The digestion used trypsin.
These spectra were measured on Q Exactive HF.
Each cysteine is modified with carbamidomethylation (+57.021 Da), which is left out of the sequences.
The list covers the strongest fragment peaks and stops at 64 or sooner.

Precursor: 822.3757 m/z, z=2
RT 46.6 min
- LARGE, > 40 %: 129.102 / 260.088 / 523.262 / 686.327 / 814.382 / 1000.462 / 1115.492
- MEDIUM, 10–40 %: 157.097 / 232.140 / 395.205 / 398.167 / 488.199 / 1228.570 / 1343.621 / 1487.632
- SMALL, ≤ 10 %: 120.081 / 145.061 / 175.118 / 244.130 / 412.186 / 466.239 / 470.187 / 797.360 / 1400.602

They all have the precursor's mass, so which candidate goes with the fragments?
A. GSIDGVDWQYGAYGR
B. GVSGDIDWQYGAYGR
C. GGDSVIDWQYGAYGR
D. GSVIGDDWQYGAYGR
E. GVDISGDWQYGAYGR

Choice B, GVSGDIDWQYGAYGR.

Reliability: 99%
Peak identities: y9 at 1115.492; y8 at 1000.462; y6 at 686.327; y7 at 814.382; a2 at 129.102; y5 at 523.262; int. SGD at 260.088; y10 at 1228.570; y13 at 1487.632; b2 at 157.097; y3 at 395.205; y2 at 232.140; y11 at 1343.621; b5-H2O at 398.167; y1 at 175.118; b3 at 244.130; y12 at 1400.602; y4 at 466.239; y7-NH3 at 797.360; int. SG at 145.061